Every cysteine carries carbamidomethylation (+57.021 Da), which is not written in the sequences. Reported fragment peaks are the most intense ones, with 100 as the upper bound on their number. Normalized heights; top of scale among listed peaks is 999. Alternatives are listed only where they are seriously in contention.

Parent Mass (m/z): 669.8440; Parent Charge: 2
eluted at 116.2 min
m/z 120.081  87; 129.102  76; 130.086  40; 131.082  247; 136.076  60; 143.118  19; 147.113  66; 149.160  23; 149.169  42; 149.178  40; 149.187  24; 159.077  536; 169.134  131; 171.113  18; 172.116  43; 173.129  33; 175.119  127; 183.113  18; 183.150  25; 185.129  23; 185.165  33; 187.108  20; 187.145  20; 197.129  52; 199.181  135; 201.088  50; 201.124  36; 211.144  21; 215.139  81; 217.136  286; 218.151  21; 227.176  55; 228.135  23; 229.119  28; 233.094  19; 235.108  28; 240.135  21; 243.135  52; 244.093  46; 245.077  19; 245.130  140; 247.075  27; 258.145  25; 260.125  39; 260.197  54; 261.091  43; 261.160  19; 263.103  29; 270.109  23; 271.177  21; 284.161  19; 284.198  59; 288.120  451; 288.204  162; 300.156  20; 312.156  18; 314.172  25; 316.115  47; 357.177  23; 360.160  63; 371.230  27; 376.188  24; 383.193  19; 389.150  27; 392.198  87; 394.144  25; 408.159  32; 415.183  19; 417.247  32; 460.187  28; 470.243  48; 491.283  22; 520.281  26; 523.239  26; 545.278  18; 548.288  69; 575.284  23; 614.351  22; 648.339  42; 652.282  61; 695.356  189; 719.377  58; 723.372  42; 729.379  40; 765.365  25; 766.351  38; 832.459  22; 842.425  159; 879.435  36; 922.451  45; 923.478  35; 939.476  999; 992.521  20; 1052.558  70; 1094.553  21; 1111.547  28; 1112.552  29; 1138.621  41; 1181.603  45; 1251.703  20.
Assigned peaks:
- y1, 147.113
- y2, 260.197
- y4, 520.281
- y6, 648.339
- y7, 719.377
- y8, 832.459
- y10, 1094.553
- b2, 245.130
- b3, 360.160
- y1-18, 129.102
- y1-17, 130.086
- y3-18, 371.230
- a2, 217.136
- imm F, 120.081
Interpretation: IMDFLAGAMEIK, probable
Mods: none | Molecular formula: C60H99N13O17S2 | Calculated mass: 1337.6723 Da | Precursor error: +0.8 ppm | Intensity explained: 15% | Backbone bonds with an ion: 8 of 11 | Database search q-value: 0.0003 | From protein: Cell division protein SepF (HMPREF0397_0207, D5RAH2) | Location: 94-105 | Protein's organism: Fusobacterium nucleatum | Precursor neutral mass: 1337.673 Da
Likely also present: SAELPFFMEIR/2 at m/z 670.34, with b2 159.077, y1 175.119, b3 288.120, y2 288.204, y3 417.247, y4 548.288, y5 695.356, y6 842.425, y7 939.476, y8 1052.558, y9 1181.603

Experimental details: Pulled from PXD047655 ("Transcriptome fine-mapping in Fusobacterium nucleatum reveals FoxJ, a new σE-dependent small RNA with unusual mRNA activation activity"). The sample derives from Fusobacterium nucleatum subsp. nucleatum ATCC 23726. Conditions of this sample: strain: ATCC 23726; material: cells; genome: NZ_CP028109.1. Proteins were cut into peptides with trypsin. Spectra were recorded on Orbitrap Fusion using HCD fragmentation.